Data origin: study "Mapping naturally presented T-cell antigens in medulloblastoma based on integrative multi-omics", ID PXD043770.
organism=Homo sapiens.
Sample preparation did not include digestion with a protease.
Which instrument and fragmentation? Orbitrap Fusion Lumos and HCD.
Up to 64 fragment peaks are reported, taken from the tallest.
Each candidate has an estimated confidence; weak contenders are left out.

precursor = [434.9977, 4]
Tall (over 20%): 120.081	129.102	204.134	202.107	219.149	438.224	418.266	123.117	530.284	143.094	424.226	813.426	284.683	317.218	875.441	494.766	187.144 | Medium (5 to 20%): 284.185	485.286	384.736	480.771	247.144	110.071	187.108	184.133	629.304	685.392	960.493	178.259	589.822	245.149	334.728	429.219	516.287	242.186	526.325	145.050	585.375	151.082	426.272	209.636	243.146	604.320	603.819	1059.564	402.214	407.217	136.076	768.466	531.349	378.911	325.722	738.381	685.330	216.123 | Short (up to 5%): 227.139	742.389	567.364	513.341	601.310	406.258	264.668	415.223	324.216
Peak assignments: [(204.134, "y2"), (317.218, "y3"), (418.266, "y4"), (209.636, "y4++"), (531.349, "y5"), (247.144, "b2"), (738.381, "b6"), (875.441, "b7"), (438.224, "b7++"), (494.766, "b8++"), (1059.564, "b9"), (530.284, "b9++"), (603.819, "b10++"), (187.108, "y2-NH3"), (513.341, "y5-H2O"), (429.219, "b7-H2O++"), (219.149, "a2"), (242.186, "internal-IK"), (110.071, "H immonium"), (120.081, "F immonium"), (604.320, "b10++ iso1")]
Sequences that fit: {"FVKEFSHIAFLTIKG": "almost certain"}
Formula: C85H129N19O20
Precursor mass error: -2.5 ppm
Taxon: Homo sapiens
Neutral mass: 1735.962 Da